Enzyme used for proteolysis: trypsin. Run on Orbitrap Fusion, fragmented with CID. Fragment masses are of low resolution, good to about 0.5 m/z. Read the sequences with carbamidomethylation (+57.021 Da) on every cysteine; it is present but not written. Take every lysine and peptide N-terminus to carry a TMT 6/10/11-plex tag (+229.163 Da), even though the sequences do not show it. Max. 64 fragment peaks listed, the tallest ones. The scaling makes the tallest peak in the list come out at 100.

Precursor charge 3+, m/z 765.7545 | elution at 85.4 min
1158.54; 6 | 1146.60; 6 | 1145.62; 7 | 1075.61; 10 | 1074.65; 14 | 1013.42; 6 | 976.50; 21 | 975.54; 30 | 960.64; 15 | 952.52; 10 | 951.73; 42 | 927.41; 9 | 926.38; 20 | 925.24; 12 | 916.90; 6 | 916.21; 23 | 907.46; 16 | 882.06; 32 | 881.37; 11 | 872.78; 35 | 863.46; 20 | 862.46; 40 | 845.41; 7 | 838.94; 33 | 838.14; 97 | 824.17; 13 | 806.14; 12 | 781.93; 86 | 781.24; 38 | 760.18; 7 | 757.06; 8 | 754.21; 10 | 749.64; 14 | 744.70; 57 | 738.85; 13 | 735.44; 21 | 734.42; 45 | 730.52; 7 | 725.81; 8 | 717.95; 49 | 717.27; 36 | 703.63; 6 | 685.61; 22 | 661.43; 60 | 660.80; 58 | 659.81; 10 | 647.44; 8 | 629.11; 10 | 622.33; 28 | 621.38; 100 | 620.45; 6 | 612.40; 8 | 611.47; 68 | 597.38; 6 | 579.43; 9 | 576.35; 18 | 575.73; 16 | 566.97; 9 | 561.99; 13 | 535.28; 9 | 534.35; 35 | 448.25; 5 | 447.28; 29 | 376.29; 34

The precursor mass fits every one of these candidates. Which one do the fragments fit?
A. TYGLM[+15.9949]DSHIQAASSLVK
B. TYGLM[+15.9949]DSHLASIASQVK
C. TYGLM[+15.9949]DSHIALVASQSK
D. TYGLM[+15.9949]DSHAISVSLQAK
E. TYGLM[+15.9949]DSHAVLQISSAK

Select E (TYGLM[+15.9949]DSHAVLQISSAK). Match counts for b and y ions: 8 for A, 8 for B, 10 for C, 12 for D and 22 for E.

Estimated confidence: 0.99
Assigned peaks: 376.29 is y1 | 447.28 is y2 | 448.25 is y2 iso1 | 534.35 is y3 | 535.28 is y3 iso1 | 566.97 is b8-H2O++ | 575.73 is b8++ | 611.47 is b9++ | 621.38 is y4 | 622.33 is y4 iso1 | 660.80 is b10++ | 685.61 is y11++ | 717.27 is b11++ | 734.42 is y5 | 735.44 is y5 iso1 | 781.24 is b12++ | 838.14 is b13++ | 845.41 is y6-NH3 | 862.46 is y6 | 863.46 is y6 iso1 | 881.37 is b14++ | 925.24 is b15++ | 926.38 is b6 | 927.41 is b6 iso1 | 960.64 is b16++ | 975.54 is y7 | 976.50 is y7 iso1 | 1013.42 is b7 | 1074.65 is y8 | 1075.61 is y8 iso1 | 1145.62 is y9 | 1146.60 is y9 iso1